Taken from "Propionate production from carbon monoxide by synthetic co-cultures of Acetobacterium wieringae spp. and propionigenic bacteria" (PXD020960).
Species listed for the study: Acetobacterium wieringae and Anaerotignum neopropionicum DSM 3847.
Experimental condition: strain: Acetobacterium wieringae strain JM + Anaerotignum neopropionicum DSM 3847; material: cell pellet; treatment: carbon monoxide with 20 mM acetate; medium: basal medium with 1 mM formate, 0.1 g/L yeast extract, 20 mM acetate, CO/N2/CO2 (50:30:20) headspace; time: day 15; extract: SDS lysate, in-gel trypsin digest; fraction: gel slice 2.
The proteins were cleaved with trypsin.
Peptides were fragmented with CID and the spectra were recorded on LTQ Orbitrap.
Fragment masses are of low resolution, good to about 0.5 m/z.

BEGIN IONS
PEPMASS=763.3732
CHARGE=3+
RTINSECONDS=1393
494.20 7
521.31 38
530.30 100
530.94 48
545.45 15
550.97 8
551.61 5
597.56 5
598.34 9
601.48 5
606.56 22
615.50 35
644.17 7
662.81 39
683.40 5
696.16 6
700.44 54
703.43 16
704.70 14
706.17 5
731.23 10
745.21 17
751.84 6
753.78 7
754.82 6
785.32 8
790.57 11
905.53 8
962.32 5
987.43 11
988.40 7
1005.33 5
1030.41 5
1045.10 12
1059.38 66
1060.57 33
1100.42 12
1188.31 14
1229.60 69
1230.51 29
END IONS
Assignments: 703.43 (y6), 790.57 (y7 +S), 905.53 (y8 +D), 962.32 (y9 +G), 1059.38 (y10 +P), 530.30 (y10++), 1188.31 (y11 +E), 987.43 (b10), 494.20 (b10++), 1100.42 (b11 +L), 550.97 (b11++), 1229.60 (b12 +E), 615.50 (b12++), 683.40 (b14-H2O++), 988.40 (b10 M+1), 1060.57 (y10 M+1), 1230.51 (b12 M+1)
Ranked matches:
1. SISTDKGANLLEPGDSPSENTR	probable, 90%
PTMs: none | Calculated mass: 2287.0928 Da | Precursor mass error: +2.2 ppm | Intensity explained: 56% | Cleavages seen: 7 of 21 | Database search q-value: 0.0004 | Measured neutral mass: 2287.098 Da | Stretches of unproven order: S1-L10, P17-R22